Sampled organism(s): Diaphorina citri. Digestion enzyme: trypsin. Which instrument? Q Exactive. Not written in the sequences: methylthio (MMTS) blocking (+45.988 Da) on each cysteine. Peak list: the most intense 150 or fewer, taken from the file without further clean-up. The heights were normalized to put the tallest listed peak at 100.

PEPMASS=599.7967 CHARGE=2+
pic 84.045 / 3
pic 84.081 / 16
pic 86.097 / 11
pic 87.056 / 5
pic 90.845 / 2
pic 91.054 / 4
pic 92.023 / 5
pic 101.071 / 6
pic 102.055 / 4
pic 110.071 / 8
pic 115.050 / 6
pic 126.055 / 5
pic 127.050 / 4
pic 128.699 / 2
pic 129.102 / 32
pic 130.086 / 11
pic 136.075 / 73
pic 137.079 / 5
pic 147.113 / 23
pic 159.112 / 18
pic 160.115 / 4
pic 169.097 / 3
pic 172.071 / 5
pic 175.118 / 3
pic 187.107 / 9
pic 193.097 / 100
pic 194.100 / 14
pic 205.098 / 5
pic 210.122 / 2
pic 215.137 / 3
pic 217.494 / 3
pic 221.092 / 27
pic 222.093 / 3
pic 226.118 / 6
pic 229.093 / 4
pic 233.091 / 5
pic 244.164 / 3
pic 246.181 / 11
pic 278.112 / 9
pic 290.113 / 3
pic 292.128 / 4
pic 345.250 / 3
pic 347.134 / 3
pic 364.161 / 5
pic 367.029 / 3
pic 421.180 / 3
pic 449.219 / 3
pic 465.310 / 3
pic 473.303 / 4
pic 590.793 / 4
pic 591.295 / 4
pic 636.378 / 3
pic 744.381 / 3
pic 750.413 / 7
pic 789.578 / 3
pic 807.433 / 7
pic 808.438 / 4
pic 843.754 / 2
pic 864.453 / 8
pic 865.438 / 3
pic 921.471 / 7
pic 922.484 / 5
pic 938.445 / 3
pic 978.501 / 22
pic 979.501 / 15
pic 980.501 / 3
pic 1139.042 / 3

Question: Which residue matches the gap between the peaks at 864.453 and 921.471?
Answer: Subtraction gives 57.018, which matches the residue mass of glycine (G) (57.021).

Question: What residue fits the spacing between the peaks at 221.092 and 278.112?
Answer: The gap equals 57.020 and corresponds to glycine (G), which has a residue mass of 57.021.

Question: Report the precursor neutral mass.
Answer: 1197.579 Da, the result of (m/z minus 1.00728) times 2.

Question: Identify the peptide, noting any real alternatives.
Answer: GYGGGGGGYQVVK, probability 99%

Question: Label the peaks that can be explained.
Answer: y1 at 147.113; y2 at 246.181; y3 at 345.250; y4 at 473.303; y5 at 636.378; y7 at 750.413; y8 at 807.433; y9 at 864.453; y10 at 921.471; y11 at 978.501; b2 at 221.092; b3 at 278.112; y1-H2O at 129.102; y1-NH3 at 130.086; a2 at 193.097; precursor-H2O^2 at 590.793; internal GG-CO at 87.056; internal GG at 115.050; internal GGG at 172.071; internal GGGG at 229.093; internal YQ at 292.128; imm Q-NH3 at 84.045; imm K-NH3 at 84.081; imm Q at 101.071; imm Y at 136.075; imm Y iso1 at 137.079; a2 iso1 at 194.100; b2 iso1 at 222.093; precursor-H2O^2 iso1 at 591.295; y8 iso1 at 808.438; y11 iso1 at 979.501; y11 iso2 at 980.501

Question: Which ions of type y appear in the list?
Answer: y1, y2, y3, y4, y5, y7, y8, y9, y10 and y11.

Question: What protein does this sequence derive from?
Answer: Ctenidin-1-like isoform X1 (LOC103510440, A0A1S3D381), residues 62 to 74; it is shared, with other genes numbering 1.

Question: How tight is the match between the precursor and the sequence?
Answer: Compared with the calculated m/z (599.7962), the error amounts to +0.8 ppm.

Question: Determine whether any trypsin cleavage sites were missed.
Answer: Zero.